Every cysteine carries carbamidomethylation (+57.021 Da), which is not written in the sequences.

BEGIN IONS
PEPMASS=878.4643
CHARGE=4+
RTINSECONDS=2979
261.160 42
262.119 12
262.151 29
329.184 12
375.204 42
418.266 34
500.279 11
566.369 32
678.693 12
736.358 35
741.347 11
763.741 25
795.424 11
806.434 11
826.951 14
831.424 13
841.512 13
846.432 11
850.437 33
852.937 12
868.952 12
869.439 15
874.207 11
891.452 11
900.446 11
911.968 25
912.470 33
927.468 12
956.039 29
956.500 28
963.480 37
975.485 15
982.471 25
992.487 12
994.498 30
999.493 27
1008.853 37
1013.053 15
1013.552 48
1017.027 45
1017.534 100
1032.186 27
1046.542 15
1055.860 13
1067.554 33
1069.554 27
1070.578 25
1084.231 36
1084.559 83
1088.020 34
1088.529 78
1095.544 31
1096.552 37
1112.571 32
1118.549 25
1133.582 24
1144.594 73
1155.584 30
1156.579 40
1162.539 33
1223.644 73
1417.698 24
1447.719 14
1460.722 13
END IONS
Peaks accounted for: 418.266 (y(4)) | 795.424 (y(7) +YVD) | 911.968 (y(16) 2+) | 1017.027 (y(18) 2+ +PL) | 1067.554 (y(19) 2+ +T) | 1144.594 (y(21) 2+ +PG) | 1084.231 (y(30) 3+) | 261.160 (b(2) +IF) | 375.204 (b(3) +N) | 982.471 (b(9)) | 1095.544 (b(10) +I) | 1223.644 (b(11) +K) | 963.480 (y(9)-NH3) | 874.207 (precursor-NH3 4+) | 329.184 (int(NIT)) | 912.470 (y(16) 2+ 13C) | 1017.534 (y(18) 2+ 13C) | 1084.559 (y(30) 3+ 13C) | 1096.552 (b(10) 13C)
Best candidate: IFNITDNAAIKPGTPLYAAHFRPGQYVDVTAK, carrying a sodium ion in place of a proton (+21.982 Da) at an undetermined site (about even, 40%); something unlisted (about even, 60%)
Neutral mass: 3509.828 Da

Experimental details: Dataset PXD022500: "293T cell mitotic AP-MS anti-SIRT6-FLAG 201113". Sample from Homo sapiens. The sample: strain: HEK293T; material: cells; treatment: paclitaxel (mitotic arrest); time: mitosis; medium: DMEM with 10% fetal bovine serum; extract: anti-FLAG immunoprecipitation, in-gel digest. Proteolysis was carried out with trypsin. Instrument: Q Exactive HF, HCD.